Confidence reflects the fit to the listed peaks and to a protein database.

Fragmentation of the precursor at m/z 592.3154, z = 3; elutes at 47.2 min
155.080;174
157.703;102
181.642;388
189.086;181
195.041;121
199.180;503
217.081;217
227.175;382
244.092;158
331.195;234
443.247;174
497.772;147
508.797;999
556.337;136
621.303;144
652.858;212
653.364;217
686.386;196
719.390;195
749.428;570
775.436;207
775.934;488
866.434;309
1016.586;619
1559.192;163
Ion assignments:
y_3: 331.195
y_7: 749.428
y_10: 1016.586
y_10(2+): 508.797
b_2: 217.081
a_2: 189.086
Top candidate: DTDQLSVPGLPHLAPSK - 90%
Chemical formula: C78H127N21O26
Calculated monoisotopic mass: 1773.9261 Da
Mass error: -1.0 ppm
Intensity explained: 39%
Source protein: Uncharacterized protein JIP4 (JIP4, Q03361)
Order taken from the database: D1-T2, D3-V7, P8-L10, P11-A14, P15-K17

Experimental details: Sample: Saccharomyces cerevisiae. Conditions of this sample: strain: BY4741; material: isolated vacuoles; genotype: vps35 deletion; time: stationary phase. The sample was digested using trypsin. Acquisition details: instrument Orbitrap Eclipse, fragmentation HCD.